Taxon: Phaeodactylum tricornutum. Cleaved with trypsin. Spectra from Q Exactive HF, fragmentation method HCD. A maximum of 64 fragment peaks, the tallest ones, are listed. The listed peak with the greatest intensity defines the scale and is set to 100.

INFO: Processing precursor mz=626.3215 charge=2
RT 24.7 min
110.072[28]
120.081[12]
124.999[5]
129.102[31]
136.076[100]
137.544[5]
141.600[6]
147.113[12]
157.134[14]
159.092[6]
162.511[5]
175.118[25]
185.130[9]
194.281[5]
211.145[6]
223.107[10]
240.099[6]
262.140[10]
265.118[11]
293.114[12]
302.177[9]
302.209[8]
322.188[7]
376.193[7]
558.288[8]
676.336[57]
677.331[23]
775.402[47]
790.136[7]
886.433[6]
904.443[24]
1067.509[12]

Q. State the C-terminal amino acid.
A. Arginine, written R.

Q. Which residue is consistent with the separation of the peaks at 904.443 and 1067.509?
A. The match is tyrosine (Y): gap 163.066, residue mass 163.063.

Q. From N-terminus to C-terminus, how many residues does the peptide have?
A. It has 11 residues.

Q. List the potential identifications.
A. LAYEVSNVNSR (confidence 99%)

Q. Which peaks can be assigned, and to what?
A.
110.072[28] ?
120.081[12] ?
124.999[5] ?
129.102[31] ?
136.076[100] imm Y
137.544[5] ?
141.600[6] ?
147.113[12] ?
157.134[14] a2
159.092[6] ?
162.511[5] ?
175.118[25] y1
185.130[9] b2
194.281[5] ?
211.145[6] ?
223.107[10] ?
240.099[6] ?
262.140[10] ?
265.118[11] int(YE-CO)
293.114[12] int(YE)
302.177[9] ?
302.209[8] ?
322.188[7] ?
376.193[7] y3
558.288[8] b5-H2O
676.336[57] y6
677.331[23] ?
775.402[47] y7
790.136[7] ?
886.433[6] y8-H2O
904.443[24] y8
1067.509[12] y9